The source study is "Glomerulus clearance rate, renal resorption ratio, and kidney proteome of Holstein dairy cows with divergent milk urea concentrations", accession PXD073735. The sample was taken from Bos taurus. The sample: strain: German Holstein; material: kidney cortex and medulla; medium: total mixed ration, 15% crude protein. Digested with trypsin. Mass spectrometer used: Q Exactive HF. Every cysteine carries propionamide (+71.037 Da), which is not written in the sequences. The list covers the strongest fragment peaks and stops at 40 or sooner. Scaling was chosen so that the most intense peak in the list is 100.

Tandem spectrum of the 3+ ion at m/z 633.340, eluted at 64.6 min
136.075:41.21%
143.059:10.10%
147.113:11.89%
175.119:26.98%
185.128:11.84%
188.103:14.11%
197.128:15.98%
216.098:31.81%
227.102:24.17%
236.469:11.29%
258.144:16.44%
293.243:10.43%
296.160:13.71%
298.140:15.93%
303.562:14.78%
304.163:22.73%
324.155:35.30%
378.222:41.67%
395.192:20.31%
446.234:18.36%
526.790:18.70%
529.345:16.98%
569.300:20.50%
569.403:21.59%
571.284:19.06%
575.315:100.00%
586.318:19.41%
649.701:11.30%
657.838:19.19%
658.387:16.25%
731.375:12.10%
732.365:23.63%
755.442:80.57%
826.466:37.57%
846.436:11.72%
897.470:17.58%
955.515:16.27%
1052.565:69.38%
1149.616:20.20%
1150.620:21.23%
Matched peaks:
y1 +R: 175.119
y4 +LQI: 529.345
y5 +E: 658.387
y6 +P: 755.442
y6^2: 378.222
y7 +A: 826.466
y8 +E: 955.515
y9 +P: 1052.565
y9^2: 526.790
y10 +P: 1149.616
y10^2: 575.315
b2 +NT: 216.098
b6: 586.318
b8 +YP: 846.436
b6-17: 569.300
b7-18: 731.375
b7-17: 732.365
a2: 188.103
internal PE: 227.102
internal SGL: 258.144
internal PEA: 298.140
internal PPE: 324.155
internal PPEA: 395.192
imm Y: 136.075
y10+i: 1150.620
Best match: NTSGLLYPPEAPELQIR
Confidence: 0.99
Elemental formula: C85H136N22O27
Cleavages seen: 10 of 16
Protein: Trafficking protein particle complex subunit 8 (TRAPPC8, A0A3Q1N5L8)
Residues: 408-424